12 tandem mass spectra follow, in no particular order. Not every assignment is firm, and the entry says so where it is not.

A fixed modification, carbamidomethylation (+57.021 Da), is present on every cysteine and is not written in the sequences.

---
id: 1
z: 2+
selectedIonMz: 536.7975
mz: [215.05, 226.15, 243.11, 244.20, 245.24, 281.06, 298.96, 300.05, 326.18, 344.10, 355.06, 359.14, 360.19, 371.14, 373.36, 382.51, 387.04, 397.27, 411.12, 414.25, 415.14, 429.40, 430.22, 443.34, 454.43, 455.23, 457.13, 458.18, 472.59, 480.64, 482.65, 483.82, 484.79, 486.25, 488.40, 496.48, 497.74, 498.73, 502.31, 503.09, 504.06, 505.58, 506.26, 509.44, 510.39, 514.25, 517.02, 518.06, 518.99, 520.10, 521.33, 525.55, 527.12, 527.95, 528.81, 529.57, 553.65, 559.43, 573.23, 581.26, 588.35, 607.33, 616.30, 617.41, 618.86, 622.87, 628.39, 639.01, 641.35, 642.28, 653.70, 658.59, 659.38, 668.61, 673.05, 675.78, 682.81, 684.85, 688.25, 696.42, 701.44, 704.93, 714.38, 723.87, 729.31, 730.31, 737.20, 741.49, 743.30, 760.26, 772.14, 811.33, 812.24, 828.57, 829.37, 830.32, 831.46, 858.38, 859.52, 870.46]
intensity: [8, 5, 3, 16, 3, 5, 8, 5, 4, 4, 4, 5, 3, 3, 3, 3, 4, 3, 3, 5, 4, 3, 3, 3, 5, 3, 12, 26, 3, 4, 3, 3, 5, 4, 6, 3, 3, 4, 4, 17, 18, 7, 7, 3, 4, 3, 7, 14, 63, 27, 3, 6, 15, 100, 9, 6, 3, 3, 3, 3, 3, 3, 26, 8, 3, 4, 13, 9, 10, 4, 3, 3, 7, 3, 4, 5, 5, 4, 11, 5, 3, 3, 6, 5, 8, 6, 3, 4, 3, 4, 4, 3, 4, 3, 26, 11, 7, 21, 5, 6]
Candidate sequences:
  DVELQELVK: speculative, 35%
Fragment assignments: 527.95 prec-H2O^2 | 616.30 y5 | 858.38 y7 | 457.13 b4 | 215.05 b2 | 617.41 y5+i | 359.14 y3 | 859.52 y7+i | 344.10 b3

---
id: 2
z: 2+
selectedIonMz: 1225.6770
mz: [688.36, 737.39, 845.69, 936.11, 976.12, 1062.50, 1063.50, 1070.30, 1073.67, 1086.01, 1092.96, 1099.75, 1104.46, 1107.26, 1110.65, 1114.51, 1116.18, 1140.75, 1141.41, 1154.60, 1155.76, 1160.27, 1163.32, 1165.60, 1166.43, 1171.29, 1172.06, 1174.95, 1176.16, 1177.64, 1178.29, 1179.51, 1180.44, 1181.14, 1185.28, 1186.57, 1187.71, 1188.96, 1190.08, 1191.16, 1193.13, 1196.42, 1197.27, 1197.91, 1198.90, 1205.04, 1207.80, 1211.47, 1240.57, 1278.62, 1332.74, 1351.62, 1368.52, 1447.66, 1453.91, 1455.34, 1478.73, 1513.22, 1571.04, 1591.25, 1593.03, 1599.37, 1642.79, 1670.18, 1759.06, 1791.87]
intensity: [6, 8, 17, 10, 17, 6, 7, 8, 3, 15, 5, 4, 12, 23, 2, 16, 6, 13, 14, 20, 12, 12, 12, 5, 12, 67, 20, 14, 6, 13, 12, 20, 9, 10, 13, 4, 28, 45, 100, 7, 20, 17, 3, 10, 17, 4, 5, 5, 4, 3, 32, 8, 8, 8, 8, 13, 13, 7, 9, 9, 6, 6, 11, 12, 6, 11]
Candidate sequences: not identified

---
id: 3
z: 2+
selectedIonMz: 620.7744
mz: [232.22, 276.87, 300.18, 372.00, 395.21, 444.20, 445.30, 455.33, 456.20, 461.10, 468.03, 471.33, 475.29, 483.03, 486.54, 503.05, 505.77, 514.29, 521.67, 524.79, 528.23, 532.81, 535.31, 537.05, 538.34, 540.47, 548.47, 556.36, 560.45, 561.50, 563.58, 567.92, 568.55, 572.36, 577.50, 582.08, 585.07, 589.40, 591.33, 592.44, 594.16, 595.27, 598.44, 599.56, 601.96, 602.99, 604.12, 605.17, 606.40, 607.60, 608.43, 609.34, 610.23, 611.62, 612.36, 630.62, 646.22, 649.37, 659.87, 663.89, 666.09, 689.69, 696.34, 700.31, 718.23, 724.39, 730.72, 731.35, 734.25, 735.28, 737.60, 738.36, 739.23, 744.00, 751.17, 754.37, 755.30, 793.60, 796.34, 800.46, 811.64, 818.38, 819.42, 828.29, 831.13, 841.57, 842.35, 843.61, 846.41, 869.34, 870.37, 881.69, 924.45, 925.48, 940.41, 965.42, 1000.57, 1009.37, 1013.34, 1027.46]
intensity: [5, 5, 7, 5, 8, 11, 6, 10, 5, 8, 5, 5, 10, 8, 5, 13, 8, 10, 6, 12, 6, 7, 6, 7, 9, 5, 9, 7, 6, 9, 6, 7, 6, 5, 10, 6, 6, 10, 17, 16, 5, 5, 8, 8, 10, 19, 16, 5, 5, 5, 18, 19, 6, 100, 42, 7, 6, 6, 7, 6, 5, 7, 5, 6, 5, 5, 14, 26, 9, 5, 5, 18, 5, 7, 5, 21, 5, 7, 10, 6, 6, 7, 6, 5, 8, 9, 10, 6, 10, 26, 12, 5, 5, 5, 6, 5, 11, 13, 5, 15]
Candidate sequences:
  GGAWMDEVYGR: good, 90%
Calculated monoisotopic mass: 1239.5343 Da | Backbone bonds with an ion: 4 of 10 | Source protein: oligopeptidase A (KP509_12G069900, A0A8T2TK49)
Fragment assignments: 611.62 prec-H2O^2 | 869.34 y7 | 738.36 y6 | 1009.37 b9 | 503.05 b5 | 870.37 y7+i | 846.41 b8 | 395.21 y3 | 232.22 y2 | 739.23 y6+i | 372.00 b4 | 828.29 b8-H2O

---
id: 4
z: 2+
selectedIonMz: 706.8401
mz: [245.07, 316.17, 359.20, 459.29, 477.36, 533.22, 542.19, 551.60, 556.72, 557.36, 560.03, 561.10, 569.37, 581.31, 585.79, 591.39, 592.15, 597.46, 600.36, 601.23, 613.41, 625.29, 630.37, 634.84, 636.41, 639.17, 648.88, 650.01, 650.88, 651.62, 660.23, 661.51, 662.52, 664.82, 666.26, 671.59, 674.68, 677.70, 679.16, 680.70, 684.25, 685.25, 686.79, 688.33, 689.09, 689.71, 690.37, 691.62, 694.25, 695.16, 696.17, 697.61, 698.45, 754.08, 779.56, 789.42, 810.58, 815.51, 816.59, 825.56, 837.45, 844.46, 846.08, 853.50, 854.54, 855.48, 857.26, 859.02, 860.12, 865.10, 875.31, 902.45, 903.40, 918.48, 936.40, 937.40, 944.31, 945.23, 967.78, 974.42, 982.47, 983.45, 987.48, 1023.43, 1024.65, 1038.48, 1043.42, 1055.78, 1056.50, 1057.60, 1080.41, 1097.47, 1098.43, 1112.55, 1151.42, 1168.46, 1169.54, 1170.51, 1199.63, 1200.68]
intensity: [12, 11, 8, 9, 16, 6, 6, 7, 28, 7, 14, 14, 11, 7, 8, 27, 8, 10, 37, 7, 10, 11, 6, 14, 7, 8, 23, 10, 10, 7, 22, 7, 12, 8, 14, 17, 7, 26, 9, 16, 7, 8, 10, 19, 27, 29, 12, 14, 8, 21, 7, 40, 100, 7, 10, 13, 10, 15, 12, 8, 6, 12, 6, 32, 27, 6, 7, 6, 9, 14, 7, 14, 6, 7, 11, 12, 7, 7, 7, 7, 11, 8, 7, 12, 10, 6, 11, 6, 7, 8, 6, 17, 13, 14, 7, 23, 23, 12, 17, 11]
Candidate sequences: no reliable match

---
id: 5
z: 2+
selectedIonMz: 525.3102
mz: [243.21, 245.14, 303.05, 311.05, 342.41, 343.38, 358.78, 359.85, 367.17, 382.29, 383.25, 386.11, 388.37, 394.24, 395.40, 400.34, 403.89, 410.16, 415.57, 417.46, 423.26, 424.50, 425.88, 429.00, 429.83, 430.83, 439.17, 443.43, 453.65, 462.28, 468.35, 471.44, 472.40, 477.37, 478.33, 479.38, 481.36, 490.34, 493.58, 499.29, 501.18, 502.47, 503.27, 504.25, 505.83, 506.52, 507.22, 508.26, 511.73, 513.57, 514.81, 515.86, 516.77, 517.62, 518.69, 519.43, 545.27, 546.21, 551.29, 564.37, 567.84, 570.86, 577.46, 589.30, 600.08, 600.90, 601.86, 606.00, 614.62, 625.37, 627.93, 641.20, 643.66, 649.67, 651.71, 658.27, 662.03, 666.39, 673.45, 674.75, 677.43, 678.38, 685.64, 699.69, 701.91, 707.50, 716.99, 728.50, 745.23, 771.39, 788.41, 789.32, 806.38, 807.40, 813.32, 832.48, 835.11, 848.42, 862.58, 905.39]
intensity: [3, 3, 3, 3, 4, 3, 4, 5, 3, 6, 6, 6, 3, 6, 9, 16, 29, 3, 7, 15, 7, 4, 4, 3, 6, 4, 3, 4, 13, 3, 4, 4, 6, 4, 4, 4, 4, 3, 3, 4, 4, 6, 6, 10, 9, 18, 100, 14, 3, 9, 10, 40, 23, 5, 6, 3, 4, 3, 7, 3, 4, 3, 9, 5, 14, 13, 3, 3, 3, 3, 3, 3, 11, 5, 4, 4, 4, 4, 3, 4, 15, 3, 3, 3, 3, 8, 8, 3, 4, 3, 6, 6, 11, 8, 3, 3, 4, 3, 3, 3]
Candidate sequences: no peptide assigned

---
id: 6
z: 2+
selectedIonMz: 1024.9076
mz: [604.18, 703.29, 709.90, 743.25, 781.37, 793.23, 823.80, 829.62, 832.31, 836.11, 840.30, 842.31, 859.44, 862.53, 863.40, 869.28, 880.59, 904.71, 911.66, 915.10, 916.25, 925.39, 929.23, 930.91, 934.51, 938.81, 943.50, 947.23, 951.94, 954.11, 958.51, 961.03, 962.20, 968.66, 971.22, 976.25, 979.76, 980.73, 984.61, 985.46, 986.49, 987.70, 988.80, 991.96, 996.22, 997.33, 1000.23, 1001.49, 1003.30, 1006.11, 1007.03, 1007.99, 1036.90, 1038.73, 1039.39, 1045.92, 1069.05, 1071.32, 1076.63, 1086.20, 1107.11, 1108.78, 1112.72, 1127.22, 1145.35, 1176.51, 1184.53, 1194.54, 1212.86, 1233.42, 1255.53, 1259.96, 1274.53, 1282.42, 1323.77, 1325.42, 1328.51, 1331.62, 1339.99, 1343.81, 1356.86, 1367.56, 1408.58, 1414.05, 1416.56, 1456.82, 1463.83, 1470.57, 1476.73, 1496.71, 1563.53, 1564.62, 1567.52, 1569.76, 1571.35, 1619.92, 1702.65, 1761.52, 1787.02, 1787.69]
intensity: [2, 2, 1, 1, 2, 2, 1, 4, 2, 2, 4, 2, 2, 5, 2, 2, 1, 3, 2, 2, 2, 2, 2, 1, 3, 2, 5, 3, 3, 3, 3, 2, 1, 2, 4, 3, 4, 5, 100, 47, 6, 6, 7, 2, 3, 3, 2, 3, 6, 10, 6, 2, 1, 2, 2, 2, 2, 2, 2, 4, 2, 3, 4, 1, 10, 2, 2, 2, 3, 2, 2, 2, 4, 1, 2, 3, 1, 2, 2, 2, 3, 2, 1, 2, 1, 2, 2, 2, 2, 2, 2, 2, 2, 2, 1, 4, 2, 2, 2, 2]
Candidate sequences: no confident match

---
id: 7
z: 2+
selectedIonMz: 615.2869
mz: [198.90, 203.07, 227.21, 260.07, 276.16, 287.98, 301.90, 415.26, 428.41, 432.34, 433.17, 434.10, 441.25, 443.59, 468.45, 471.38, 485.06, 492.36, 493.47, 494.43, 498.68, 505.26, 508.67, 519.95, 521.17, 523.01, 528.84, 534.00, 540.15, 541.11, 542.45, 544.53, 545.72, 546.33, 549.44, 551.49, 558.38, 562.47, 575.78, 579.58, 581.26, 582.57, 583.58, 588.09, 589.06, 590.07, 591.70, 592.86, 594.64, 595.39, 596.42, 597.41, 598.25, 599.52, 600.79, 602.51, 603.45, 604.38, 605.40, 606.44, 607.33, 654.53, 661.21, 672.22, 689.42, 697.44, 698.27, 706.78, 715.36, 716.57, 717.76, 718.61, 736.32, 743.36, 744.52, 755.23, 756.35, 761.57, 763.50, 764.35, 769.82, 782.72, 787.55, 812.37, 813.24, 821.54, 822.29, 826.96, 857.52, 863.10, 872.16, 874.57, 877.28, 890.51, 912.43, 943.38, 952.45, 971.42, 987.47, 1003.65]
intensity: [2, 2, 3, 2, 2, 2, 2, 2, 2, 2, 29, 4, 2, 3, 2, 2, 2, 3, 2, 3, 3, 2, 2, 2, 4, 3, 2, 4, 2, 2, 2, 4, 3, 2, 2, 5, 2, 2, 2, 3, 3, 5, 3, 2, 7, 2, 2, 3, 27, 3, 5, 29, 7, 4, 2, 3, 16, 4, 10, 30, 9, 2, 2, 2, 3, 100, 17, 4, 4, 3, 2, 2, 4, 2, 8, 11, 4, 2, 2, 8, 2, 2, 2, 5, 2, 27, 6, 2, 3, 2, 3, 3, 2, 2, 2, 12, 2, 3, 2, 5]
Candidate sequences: no confident match

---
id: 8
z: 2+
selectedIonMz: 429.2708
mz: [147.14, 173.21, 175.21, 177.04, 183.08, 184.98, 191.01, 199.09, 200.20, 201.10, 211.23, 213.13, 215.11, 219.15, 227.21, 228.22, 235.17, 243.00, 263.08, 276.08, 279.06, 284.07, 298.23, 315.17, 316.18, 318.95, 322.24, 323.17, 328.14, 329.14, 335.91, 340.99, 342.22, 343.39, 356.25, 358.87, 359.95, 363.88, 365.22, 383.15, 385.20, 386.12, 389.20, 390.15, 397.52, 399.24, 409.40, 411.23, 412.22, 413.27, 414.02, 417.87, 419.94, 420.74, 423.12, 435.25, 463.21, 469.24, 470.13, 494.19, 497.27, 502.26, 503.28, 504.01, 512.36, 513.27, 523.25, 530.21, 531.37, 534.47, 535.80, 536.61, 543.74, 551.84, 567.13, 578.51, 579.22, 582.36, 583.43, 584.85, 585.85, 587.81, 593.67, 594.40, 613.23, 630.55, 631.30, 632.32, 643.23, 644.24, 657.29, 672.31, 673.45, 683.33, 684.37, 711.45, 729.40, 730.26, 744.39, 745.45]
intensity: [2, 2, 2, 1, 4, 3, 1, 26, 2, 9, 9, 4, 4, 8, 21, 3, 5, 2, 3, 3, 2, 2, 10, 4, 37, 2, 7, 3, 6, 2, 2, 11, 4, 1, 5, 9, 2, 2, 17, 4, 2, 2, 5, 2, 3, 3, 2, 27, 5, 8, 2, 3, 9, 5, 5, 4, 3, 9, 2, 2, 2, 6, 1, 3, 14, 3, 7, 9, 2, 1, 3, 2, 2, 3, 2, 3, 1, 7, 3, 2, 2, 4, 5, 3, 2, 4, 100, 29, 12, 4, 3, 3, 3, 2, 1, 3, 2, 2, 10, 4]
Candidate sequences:
  LLEIIEK: good, 85%
Calculated monoisotopic mass: 856.5270 Da | Backbone bonds with an ion: 6 of 6
Fragment assignments: 631.30 y5 | 316.18 y5^2 | 632.32 y5+i | 199.09 a2 | 227.21 b2 | 744.39 y6 | 469.24 b4 | 582.36 b5 | 328.14 a3 | 502.26 y4 | 389.20 y3 | 356.25 b3 | 745.45 y6+i | 583.43 b5+i | 711.45 b6 | 276.08 y2 | 147.14 y1 | 470.13 b4+i | 390.15 y3+i | 503.28 y4+i

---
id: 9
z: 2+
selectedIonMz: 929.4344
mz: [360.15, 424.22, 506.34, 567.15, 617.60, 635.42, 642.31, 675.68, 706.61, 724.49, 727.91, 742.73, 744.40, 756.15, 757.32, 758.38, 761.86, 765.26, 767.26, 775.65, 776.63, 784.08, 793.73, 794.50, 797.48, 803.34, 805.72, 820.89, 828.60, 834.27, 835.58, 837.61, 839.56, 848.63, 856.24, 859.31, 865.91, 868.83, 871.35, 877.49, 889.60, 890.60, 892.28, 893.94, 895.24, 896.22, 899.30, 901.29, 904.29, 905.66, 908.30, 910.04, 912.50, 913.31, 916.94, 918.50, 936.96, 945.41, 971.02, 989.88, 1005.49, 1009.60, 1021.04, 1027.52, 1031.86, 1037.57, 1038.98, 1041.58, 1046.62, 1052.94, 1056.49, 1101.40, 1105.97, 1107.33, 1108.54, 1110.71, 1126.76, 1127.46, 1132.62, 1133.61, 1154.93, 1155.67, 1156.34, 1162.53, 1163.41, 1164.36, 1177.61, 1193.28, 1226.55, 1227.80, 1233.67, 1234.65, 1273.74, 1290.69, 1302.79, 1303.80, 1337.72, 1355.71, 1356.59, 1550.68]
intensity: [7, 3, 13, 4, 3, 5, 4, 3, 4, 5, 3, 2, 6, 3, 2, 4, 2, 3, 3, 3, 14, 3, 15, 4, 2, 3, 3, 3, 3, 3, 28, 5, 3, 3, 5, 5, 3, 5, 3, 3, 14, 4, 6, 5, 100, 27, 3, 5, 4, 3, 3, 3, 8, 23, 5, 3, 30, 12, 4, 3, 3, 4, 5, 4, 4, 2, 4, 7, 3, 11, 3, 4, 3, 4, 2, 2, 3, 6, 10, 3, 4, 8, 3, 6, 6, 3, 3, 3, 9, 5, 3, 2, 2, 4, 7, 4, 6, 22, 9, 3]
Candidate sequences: no confident match

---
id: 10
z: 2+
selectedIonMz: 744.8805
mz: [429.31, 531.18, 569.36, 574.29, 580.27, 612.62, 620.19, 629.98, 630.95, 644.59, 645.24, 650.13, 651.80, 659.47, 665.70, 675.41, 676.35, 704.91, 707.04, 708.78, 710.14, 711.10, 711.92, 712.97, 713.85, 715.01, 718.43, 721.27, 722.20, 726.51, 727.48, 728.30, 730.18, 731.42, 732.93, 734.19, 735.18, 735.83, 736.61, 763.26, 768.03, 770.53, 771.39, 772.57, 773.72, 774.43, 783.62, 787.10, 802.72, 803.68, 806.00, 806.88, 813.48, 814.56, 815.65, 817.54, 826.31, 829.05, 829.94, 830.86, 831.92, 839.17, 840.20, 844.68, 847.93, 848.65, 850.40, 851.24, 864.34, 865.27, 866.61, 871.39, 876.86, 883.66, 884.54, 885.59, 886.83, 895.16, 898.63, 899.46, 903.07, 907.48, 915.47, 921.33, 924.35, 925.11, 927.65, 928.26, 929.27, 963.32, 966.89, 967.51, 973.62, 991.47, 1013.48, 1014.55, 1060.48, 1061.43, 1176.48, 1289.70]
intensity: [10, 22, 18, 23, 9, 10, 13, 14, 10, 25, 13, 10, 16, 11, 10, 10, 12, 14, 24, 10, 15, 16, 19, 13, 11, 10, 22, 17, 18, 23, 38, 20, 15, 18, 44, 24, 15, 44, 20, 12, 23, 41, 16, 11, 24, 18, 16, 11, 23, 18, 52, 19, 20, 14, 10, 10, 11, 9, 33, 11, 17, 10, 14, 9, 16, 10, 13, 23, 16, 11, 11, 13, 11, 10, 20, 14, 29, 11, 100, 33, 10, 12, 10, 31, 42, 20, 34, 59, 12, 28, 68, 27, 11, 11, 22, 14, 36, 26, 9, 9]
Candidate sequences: no confident match

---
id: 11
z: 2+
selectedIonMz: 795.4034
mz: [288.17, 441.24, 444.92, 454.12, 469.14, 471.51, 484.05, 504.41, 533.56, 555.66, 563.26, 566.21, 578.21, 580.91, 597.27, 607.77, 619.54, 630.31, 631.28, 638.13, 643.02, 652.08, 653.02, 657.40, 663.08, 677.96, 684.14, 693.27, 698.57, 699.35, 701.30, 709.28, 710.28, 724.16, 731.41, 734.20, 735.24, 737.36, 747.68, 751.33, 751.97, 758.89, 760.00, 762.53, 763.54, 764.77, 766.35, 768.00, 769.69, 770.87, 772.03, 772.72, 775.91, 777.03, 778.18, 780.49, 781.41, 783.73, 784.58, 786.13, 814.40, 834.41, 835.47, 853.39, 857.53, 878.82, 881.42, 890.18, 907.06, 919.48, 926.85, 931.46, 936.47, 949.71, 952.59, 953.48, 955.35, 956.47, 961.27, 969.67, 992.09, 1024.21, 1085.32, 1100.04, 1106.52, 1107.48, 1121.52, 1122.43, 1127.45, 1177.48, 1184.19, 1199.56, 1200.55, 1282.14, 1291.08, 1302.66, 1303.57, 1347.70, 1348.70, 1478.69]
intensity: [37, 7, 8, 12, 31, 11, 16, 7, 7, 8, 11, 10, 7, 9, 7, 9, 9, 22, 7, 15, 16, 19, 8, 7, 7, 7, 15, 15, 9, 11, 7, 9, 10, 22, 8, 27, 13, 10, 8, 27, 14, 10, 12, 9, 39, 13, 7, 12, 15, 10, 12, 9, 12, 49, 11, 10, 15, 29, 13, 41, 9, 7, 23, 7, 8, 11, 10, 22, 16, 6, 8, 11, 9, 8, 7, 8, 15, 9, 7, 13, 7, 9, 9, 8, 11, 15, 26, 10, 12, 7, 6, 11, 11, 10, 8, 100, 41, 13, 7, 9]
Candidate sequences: unknown

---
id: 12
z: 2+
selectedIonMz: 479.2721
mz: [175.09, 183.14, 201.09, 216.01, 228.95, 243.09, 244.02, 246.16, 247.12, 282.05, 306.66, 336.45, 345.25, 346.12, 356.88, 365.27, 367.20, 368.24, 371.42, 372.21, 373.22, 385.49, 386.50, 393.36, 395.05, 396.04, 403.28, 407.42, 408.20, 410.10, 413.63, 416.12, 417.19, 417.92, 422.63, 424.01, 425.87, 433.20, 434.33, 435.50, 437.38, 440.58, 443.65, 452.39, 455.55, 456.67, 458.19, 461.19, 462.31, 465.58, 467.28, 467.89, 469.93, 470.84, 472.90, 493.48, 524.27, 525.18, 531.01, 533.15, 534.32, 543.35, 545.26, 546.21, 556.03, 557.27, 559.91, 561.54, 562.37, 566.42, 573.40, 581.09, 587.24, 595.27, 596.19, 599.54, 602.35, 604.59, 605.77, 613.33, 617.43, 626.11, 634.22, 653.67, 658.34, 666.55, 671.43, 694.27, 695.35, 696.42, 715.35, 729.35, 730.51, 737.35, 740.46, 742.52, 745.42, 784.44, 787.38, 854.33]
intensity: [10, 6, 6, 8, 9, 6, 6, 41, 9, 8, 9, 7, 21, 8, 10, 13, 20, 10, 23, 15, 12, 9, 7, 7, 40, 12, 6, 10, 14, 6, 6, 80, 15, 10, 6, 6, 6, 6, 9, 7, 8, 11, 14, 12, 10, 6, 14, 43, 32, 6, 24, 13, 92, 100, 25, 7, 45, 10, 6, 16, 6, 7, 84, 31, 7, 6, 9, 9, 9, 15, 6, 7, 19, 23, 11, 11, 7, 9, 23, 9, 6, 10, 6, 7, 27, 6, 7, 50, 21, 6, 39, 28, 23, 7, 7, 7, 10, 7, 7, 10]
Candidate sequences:
  EVALEAVAR: good, 95%
Calculated monoisotopic mass: 956.5291 Da | Backbone bonds with an ion: 7 of 8 | Source protein: Pyruvate dehydrogenase E1 component subunit alpha (KP509_22G068200, A0A8T2S811)
Fragment assignments: 469.93 prec-H2O^2 | 545.26 y5 | 416.12 y4 | 524.27 b5-H2O | 246.16 y2 | 546.21 y5+i | 729.35 y7 | 658.34 y6 | 595.27 b6-H2O | 345.25 y3 | 417.19 y4+i | 365.27 y7^2 | 596.19 b6-H2O+i | 525.18 b5-H2O+i | 175.09 y1 | 613.33 b6 | 282.05 b3-H2O | 201.09 a2

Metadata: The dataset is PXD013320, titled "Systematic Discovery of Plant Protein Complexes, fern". Material from Ceratopteris richardii was analysed. Proteins were proteolysed with trypsin. The data come from Orbitrap Fusion. The fragment scans are low resolution (about ±0.5 m/z).